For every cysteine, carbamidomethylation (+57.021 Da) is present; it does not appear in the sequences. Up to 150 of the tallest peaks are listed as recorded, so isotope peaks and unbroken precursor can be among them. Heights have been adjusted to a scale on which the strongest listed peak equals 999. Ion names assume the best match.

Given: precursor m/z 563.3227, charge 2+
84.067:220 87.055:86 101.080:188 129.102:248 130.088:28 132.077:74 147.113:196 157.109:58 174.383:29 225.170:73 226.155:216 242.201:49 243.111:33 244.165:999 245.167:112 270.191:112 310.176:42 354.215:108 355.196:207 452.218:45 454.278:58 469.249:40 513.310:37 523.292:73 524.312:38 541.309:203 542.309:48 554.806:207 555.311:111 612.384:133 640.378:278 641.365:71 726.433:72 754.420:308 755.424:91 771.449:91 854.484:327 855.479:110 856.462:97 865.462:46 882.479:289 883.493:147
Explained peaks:
147.113 → y1
244.165 → y2
270.191 → b2
454.278 → b4
541.309 → b5
640.378 → b6
754.420 → b7
882.479 → b8
129.102 → y1-H2O
130.088 → y1-NH3
226.155 → y2-H2O
354.215 → y3-H2O
355.196 → y3-NH3
242.201 → a2
513.310 → a5
612.384 → a6
854.484 → a8
554.806 → precursor-NH3(2+)
243.111 → internal NQ
87.055 → imm(N)
245.167 → y2 isotope
542.309 → b5 isotope
555.311 → precursor-NH3(2+) isotope
755.424 → b7 isotope
Plausible peptides:
1) RLPSSVNQPK - confident, 99%
Modifications: none
Molecular formula: C48H84N16O15
Theoretical neutral mass: 1124.6302 Da
Precursor mass error: +0.6 ppm
Bonds covered: 7 of 9
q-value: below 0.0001
Source protein: Elongation factor Tu (tuf, P64030)
Species: Streptococcus pneumoniae
Order not fixed by the main ion series: R1-L2, P3-S4

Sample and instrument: Sample from Streptococcus pneumoniae TIGR4. Recorded for this sample: strain: TIGR4; material: purified 70S ribosome; extract: in-gel trypsin digest, three gel slices. The proteins had been digested by trypsin. Spectra were acquired on Q Exactive HF.